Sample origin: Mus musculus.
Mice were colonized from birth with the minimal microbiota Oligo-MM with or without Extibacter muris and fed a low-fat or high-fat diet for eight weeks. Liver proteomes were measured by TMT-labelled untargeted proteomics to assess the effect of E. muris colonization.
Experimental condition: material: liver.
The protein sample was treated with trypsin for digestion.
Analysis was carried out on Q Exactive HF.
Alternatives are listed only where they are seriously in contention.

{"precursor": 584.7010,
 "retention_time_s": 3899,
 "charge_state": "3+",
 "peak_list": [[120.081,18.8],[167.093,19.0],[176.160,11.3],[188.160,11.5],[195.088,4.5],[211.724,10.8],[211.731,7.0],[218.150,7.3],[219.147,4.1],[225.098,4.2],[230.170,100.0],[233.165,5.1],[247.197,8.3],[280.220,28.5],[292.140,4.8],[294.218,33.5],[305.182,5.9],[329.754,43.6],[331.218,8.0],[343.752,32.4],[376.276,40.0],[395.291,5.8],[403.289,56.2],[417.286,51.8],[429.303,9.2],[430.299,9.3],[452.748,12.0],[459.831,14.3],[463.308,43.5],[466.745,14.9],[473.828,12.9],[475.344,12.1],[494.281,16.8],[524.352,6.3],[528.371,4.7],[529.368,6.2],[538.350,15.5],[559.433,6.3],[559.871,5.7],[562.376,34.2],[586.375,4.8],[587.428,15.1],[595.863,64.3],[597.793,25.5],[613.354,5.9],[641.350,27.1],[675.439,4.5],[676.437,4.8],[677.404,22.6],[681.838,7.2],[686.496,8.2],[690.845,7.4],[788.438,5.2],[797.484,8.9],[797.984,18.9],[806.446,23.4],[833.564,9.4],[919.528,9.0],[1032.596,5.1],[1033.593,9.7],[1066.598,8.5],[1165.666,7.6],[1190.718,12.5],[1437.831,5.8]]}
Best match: [TMT6plex]-K[TMT6plex]VFIEDVSK[TMT6plex]
Assignment confidence: almost certain
Lower-ranked matches: none found
Elemental formula: C73[13C]12H141N14[15N]3O21
Bonds covered: 8 of 8
From protein: Argininosuccinate synthase (Ass1, P16460)
Residues: 58-66
Taxon: Mus musculus
Order not fixed by the main ion series: none
Marked peaks: 120.081 imm F, 230.170 intact tag, 294.218 b1^2+, 343.752 b2^2+, 376.276 y1, 417.286 b3^2+, 463.308 y2, 473.828 b4^2+, 538.350 b5^2+, 559.433 a1, 562.376 y3, 587.428 b1, 595.863 b6^2+, 677.404 y4, 686.496 b2, 788.438 y5-H2O, 806.446 y5, 833.564 b3, 919.528 y6, 1066.598 y7, 1165.666 y8, 1190.718 b6